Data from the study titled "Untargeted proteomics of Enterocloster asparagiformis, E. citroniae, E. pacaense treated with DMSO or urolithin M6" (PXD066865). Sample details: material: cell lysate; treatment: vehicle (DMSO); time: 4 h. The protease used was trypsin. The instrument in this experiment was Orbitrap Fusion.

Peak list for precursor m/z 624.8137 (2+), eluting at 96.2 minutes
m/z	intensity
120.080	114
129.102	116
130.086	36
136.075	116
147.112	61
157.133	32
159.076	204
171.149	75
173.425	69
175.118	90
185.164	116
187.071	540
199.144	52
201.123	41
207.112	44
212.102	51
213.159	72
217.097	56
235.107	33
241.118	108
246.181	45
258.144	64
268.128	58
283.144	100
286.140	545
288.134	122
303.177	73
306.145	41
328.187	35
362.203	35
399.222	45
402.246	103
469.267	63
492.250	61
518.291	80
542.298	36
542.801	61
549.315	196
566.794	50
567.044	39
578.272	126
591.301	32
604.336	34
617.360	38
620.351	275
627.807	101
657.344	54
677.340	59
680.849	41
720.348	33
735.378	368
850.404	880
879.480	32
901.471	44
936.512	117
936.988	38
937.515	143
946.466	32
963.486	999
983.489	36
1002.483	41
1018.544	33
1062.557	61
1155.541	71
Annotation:
120.080: imm(F)
159.076: a2
175.118: y1
185.164: internal VL-28
187.071: b2
213.159: internal VL
258.144: a3
268.128: b3-18
286.140: b3
303.177: y2
328.187: internal VLD
399.222: b4
402.246: y3
549.315: y4
620.351: y5
735.378: y6
850.404: y7
963.486: y8
1062.557: y9
Sequences that fit:
* DAVLDDAFVQR (0.99)
Mods: none | Molecular formula: C54H85N15O19 | Calculated monoisotopic mass: 1247.6146 Da | Mass error: -1.4 ppm | Bonds covered: 9 of 10 | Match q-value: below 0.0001 | Protein match: peptidylprolyl isomerase (tig, A0AA41FBX0) | Precursor neutral mass: 1247.613 Da